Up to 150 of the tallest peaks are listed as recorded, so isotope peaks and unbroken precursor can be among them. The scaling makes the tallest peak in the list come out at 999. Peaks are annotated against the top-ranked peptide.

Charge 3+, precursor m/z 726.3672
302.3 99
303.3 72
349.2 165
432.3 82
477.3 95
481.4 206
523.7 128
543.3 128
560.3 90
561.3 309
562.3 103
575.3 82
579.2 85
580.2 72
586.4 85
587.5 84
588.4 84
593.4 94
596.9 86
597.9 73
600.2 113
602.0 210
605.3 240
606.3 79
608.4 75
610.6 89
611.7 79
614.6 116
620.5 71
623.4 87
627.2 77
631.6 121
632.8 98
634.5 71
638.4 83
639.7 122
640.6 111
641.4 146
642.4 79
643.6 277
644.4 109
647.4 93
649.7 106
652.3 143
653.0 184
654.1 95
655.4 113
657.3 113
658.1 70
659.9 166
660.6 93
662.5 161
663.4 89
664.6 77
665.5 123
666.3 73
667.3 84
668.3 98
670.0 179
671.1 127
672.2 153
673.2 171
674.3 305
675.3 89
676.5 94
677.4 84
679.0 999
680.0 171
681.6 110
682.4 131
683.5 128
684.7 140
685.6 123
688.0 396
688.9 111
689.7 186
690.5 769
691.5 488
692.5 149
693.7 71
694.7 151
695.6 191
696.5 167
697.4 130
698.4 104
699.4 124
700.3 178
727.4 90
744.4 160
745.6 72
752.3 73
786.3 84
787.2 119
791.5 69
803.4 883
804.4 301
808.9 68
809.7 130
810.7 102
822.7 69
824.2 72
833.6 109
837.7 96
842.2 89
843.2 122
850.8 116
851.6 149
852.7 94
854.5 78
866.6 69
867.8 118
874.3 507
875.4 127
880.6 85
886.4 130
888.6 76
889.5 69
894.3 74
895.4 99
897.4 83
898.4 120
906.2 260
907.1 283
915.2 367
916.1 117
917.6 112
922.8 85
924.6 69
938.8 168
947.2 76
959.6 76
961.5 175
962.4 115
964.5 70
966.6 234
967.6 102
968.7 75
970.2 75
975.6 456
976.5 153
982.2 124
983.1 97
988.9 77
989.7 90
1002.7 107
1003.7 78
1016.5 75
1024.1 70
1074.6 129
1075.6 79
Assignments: y3 +EQR at 432.3, y4 +E at 561.3, y5 +E at 690.5, y6 +L at 803.4, y7 +A at 874.3, y8 +T at 975.6, y13++ at 787.2, y15++ +QQ at 915.2, b2 +[Carbamidomethyl]-YQ at 349.2, b3 +Q at 477.3, b4 +Q at 605.3, b7 +LKD at 961.5, b8 +I at 1074.6, b9++ +Q at 602.0, b10++ +T at 652.3, b11++ +A at 688.0, b12++ +L at 744.4, b13++ +E at 808.9, b11-H2O++ at 679.0, y4-H2O or y9-H2O++ at 543.3, y4 13C at 562.3, b4 13C at 606.3, y6 13C at 804.4, y7 13C at 875.4, b7 13C at 962.4, y8 13C at 976.5, b8 13C at 1075.6
Possible identities:
#1 [Carbamidomethyl]-YQQQLKDIQTALEEEQR: 70%

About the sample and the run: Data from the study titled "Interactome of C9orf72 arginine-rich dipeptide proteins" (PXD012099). The sample under study is from Drosophila melanogaster. Digestion of the proteins employed trypsin. Acquisition: CID on LTQ Orbitrap Velos. Fragment m/z values are accurate only to about 0.5.